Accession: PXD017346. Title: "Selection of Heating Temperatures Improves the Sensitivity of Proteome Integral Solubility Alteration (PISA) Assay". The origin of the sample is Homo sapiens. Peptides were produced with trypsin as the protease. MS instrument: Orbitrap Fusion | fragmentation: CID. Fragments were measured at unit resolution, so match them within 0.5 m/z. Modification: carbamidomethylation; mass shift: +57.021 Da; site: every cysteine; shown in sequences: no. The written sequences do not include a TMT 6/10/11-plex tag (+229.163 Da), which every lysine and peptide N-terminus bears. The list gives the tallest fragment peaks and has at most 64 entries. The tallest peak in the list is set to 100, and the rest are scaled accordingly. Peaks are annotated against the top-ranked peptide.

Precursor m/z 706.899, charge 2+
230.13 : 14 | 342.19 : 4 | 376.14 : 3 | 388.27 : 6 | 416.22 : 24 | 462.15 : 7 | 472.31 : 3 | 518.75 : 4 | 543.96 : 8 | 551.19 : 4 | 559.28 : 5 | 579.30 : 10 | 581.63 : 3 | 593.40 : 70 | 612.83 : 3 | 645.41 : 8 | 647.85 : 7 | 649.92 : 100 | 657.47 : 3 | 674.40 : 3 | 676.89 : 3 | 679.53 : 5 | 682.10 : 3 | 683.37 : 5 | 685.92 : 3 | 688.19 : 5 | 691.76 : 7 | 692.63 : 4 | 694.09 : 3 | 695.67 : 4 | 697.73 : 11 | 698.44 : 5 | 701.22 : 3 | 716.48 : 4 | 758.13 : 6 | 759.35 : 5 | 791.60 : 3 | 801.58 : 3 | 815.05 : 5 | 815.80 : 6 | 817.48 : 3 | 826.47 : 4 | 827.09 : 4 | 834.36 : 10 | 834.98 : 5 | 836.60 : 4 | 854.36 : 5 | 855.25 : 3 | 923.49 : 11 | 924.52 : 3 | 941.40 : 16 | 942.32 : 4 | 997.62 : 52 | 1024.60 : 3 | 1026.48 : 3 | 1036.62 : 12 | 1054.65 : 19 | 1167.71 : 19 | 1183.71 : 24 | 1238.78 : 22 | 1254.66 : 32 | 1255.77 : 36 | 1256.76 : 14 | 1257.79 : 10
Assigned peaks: 472.31 [y4], 559.28 [y5 +S], 834.36 [y7 +QF], 997.62 [y8 +Y], 416.22 [b1 +W], 579.30 [b2 +Y], 854.36 [b4 +QF], 941.40 [b5 +S], 1054.65 [b6 +I], 1167.71 [b7 +L], 1238.78 [b8 +A], 342.19 [y3-NH3], 817.48 [y7-NH3], 836.60 [b4-H2O], 923.49 [b5-H2O], 1036.62 [b6-H2O], 388.27 [a1], 679.53 [a3], 826.47 [a4], 697.73 [precursor-H2O²⁺], 855.25 [b4 iso1], 942.32 [b5 iso1]
Peptide candidates:
1) WYQFSILAR (prob. 99%)
Bond coverage: 7 of 8
Protein: Protocadherin Fat 1 (FAT1, Q14517)
Species: Homo sapiens
Observed mass: 1411.783 Da
Residues the ladder does not order: Q3-F4